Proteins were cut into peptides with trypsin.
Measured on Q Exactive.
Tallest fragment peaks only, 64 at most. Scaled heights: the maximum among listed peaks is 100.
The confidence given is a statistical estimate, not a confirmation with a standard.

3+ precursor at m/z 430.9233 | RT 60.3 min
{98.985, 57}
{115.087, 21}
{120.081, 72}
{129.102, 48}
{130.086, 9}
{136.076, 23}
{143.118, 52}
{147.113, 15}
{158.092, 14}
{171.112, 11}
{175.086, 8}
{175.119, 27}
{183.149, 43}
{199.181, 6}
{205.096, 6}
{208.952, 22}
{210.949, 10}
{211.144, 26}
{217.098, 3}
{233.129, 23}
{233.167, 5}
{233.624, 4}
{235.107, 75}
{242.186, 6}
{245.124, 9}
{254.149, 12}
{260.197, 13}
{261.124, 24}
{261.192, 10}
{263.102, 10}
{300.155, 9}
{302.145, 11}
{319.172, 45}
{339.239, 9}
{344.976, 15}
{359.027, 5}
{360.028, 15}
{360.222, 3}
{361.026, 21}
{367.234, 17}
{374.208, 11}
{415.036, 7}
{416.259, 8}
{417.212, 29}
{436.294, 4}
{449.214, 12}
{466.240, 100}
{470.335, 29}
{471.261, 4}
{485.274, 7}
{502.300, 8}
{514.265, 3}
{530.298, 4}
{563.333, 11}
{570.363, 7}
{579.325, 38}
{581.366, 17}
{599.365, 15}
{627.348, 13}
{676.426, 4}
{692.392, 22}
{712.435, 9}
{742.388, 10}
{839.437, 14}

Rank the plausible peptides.
IKPIPYIFGSR, probability 99%

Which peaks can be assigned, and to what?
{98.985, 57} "unknown"
{115.087, 21} "unknown"
{120.081, 72} "imm(F)"
{129.102, 48} "unknown"
{130.086, 9} "unknown"
{136.076, 23} "imm(Y)"
{143.118, 52} "unknown"
{147.113, 15} "unknown"
{158.092, 14} "y1-NH3"
{171.112, 11} "unknown"
{175.086, 8} "unknown"
{175.119, 27} "y1"
{183.149, 43} "unknown"
{199.181, 6} "unknown"
{205.096, 6} "unknown"
{208.952, 22} "unknown"
{210.949, 10} "unknown"
{211.144, 26} "unknown"
{217.098, 3} "unknown"
{233.129, 23} "unknown"
{233.167, 5} "unknown"
{233.624, 4} "y4^2+"
{235.107, 75} "unknown"
{242.186, 6} "b2"
{245.124, 9} "y2-NH3"
{254.149, 12} "unknown"
{260.197, 13} "unknown"
{261.124, 24} "unknown"
{261.192, 10} "unknown"
{263.102, 10} "unknown"
{300.155, 9} "unknown"
{302.145, 11} "y3-NH3"
{319.172, 45} "y3"
{339.239, 9} "b3"
{344.976, 15} "unknown"
{359.027, 5} "unknown"
{360.028, 15} "unknown"
{360.222, 3} "unknown"
{361.026, 21} "unknown"
{367.234, 17} "unknown"
{374.208, 11} "int(IPY)"
{415.036, 7} "unknown"
{416.259, 8} "unknown"
{417.212, 29} "unknown"
{436.294, 4} "int(KPIP)"
{449.214, 12} "y4-NH3"
{466.240, 100} "y4"
{470.335, 29} "unknown"
{471.261, 4} "int(PIPY)"
{485.274, 7} "unknown"
{502.300, 8} "unknown"
{514.265, 3} "unknown"
{530.298, 4} "unknown"
{563.333, 11} "unknown"
{570.363, 7} "unknown"
{579.325, 38} "y5"
{581.366, 17} "unknown"
{599.365, 15} "unknown"
{627.348, 13} "unknown"
{676.426, 4} "unknown"
{692.392, 22} "unknown"
{712.435, 9} "b6"
{742.388, 10} "y6"
{839.437, 14} "y7"

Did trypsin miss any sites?
The peptide contains none.

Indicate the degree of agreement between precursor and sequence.
The computed m/z is 430.9238; the error is therefore -1.2 ppm.

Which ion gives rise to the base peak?
m/z 466.240 is due to y4, that is, the last 4 residues (FGSR), charge 1+.